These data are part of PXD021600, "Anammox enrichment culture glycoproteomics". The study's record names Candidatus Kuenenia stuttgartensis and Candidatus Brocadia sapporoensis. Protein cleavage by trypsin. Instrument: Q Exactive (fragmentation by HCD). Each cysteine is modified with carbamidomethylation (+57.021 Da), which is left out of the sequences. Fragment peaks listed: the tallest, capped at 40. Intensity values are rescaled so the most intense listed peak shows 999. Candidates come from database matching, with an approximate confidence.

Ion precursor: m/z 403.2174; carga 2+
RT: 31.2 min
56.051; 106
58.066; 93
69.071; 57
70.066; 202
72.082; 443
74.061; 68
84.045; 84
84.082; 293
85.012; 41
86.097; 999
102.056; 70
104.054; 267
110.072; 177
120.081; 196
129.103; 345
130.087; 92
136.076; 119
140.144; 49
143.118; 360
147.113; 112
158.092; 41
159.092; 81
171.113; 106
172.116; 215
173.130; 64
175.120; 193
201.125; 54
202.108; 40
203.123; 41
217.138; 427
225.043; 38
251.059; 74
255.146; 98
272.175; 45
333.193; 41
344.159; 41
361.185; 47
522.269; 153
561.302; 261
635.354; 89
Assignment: MISIGER
Reliability: 95%
Modifications: none
Calculated mass: 804.4164 Da
Bond coverage: 3 of 6
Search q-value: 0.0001
Residues the ladder does not order: M1-I2, S3-I4, G5-E6
Ion assignments: 175.120 y1 +R, 361.185 y3 +GE, 561.302 y5 +SI, 158.092 y1-NH3, 344.159 y3-NH3, 217.138 a2, 84.045 immonium E-H2O, 86.097 immonium L/I, 102.056 immonium E, 104.054 immonium M